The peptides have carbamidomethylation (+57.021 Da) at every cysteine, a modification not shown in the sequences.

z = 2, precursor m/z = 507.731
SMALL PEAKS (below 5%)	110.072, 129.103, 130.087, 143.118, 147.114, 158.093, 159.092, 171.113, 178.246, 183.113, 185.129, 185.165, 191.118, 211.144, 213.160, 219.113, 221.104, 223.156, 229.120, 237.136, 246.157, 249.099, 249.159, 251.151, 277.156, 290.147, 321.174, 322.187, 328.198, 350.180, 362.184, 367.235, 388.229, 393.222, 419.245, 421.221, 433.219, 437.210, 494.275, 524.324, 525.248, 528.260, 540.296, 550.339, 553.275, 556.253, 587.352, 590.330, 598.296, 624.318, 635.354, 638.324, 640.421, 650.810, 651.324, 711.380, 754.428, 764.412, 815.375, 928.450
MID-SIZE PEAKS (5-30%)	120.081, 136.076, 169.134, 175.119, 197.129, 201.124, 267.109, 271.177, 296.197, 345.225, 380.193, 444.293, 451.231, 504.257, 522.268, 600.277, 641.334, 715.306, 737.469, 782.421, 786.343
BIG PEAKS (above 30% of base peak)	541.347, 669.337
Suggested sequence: DLADYFDR (99%)
Modifications: none
Formula: C45H63N11O16
Explained intensity: 16%
Backbone bonds with an ion: 6 of 7
Precursor neutral mass: 1013.447 Da
Residues the ladder does not order: D1-L2
Matched peaks: a2 (201.12) | y6 (786.34) | y1 (175.12) | imm F (120.08) | y5 (715.31) | y4 (600.28) | imm Y (136.08) | b2 (229.12) | y2 (290.15) | y3 (437.21) | y1-NH3 (158.09)
Probably co-isolated: EHLAAFLPVPVVAR, 3+, precursor 506.97. Ions: y2 (246.16) | b2 (267.11) | y3 (345.23) | b3 (380.19) | y4 (444.29) | b4 (451.23) | b5 (522.27) | y5 (541.35) | b6 (669.34) | y7 (737.47) | b7 (782.42)

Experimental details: organism=Moorella thermoacetica ATCC 39073. The sample: strain: ATCC 39073. Proteins were proteolysed with trypsin. Fragmentation was carried out by HCD, with Orbitrap Fusion Lumos as the instrument.